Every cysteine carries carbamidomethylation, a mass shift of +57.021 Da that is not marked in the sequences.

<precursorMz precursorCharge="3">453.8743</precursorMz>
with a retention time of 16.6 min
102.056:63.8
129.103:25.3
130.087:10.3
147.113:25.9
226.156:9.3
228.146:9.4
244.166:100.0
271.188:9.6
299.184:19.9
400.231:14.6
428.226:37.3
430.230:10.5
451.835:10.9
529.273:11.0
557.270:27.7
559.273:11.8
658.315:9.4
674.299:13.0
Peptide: RAAEEEDEADPK [secure]
Modified residues: none
Chemical formula: C54H86N16O25
Precursor mass error: +4.5 ppm
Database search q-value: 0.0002
Residues the ladder does not order: R1-A2, A9-D10
Interpreted peaks: 102.056 -> immonium E, 129.103 -> y_1-H2O, 130.087 -> y_1-NH3, 147.113 -> y_1, 226.156 -> y_2-H2O, 228.146 -> b_2, 244.166 -> y_2, 271.188 -> a_3, 299.184 -> b_3, 400.231 -> a_4, 428.226 -> b_4, 430.230 -> y_4, 529.273 -> a_5, 557.270 -> b_5, 559.273 -> y_5, 674.299 -> y_6

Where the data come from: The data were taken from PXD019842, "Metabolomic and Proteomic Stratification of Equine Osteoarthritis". Sample organism: Equus caballus. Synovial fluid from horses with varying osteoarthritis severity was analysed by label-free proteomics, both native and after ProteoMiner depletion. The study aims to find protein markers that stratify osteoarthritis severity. Sample details: material: synovial fluid; extract: ProteoMiner depleted. Proteolysis was carried out with trypsin. Acquisition instrument: Q Exactive.